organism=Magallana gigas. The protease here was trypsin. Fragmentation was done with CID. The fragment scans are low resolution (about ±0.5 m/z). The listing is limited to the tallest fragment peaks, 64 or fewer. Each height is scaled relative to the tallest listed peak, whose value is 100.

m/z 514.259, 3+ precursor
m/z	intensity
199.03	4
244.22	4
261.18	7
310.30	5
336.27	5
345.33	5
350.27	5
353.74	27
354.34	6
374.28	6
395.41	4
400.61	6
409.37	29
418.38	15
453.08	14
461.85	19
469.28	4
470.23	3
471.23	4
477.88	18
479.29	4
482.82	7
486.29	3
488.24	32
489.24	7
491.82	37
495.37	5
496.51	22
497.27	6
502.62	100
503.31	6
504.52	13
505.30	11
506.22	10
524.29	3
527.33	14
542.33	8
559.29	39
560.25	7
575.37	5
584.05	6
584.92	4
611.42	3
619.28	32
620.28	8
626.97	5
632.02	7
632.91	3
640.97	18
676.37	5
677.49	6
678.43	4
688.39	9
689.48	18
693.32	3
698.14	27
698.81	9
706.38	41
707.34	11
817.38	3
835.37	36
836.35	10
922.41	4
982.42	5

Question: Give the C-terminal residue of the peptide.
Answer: K, that is, lysine.

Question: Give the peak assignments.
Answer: 261.18: y2; 353.74: y6(2+) or b6(2+); 374.28: y3; 409.37: b7-18(2+) or y7-18(2+); 418.38: y7(2+) or b7(2+); 461.85: y8(2+); 471.23: y4-17; 488.24: y4; 491.82: b8(2+); 527.33: b9(2+); 559.29: y5; 560.25: y5 13C; 619.28: b5; 620.28: b5 13C; 640.97: b11(2+); 698.14: b12(2+) or y12-18(2+); 706.38: y6; 707.34: y6 13C; 835.37: y7 or b7; 922.41: y8; 982.42: b8

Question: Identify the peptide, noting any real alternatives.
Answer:
* KDDFLSEFANLNK	99%

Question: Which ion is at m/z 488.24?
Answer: The signal at m/z 488.24 is annotated y4: the last 4 residues (NLNK), charge 1+.

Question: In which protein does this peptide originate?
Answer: protein-tyrosine-phosphatase (A0A8W8P535), residues 647 to 659 (not unique: other genes encoding it, 1).

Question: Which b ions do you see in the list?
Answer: b5, b8, b9 and b11.